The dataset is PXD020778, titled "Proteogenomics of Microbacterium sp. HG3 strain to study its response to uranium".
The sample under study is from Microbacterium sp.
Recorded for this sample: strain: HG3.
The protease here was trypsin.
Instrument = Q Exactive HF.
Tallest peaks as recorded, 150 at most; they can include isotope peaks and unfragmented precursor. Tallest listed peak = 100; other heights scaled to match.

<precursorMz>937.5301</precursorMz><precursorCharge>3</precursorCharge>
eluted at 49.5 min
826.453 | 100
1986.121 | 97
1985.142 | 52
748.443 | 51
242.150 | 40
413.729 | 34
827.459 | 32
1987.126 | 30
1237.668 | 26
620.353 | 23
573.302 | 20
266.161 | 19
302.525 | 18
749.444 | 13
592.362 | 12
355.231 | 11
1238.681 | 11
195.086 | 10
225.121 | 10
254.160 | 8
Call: IQLAGHKPLGLVGGSTGLIGDPRPTAER (0.55)
Measured neutral mass: 2809.568 Da
Peak identities:
195.09,int(GH)
225.12,b2-NH3
242.15,b2
254.16,int(PR)
266.16,int(HK)
355.23,b3
413.73,y7^2+
573.30,y5
620.35,b6
748.44,b7
749.44,b7 M+1
826.45,y7
827.46,y7 M+1
1985.14,b21